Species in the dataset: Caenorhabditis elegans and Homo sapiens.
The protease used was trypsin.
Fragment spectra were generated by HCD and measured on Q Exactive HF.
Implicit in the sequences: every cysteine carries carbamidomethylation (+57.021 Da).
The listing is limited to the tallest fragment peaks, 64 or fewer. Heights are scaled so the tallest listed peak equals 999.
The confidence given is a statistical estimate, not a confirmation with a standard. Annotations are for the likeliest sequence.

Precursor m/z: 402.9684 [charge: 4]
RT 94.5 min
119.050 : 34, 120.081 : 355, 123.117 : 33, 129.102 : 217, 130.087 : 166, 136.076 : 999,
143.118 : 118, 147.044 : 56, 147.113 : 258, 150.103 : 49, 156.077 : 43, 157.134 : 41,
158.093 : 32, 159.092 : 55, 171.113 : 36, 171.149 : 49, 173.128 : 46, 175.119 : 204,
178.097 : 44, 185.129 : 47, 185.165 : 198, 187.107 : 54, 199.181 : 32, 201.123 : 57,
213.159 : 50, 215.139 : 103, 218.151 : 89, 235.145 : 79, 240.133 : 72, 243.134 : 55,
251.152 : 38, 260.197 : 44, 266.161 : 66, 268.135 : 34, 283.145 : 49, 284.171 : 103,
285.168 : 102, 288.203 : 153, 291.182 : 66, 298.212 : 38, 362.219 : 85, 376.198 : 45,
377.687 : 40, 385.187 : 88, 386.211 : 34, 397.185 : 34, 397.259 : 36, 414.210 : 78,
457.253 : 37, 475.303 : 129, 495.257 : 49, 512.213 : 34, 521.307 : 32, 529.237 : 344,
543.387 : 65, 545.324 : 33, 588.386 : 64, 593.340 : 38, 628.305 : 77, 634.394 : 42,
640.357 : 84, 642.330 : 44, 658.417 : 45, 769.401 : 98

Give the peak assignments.
147.113	y1+
284.171	y2+
397.259	y3+
640.357	y5+
769.401	y6+
285.168	b2+
414.210	b3+
529.237	b4+
628.305	b5+
129.102	y1-H2O+
130.087	y1-NH3+
266.161	y2-H2O+
376.198	y6-H2O++
397.185	b3-NH3+
512.213	b4-NH3+
386.211	a3+
159.092	Imm-W

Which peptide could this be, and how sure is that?
RQEDVVIEGWLHK - secure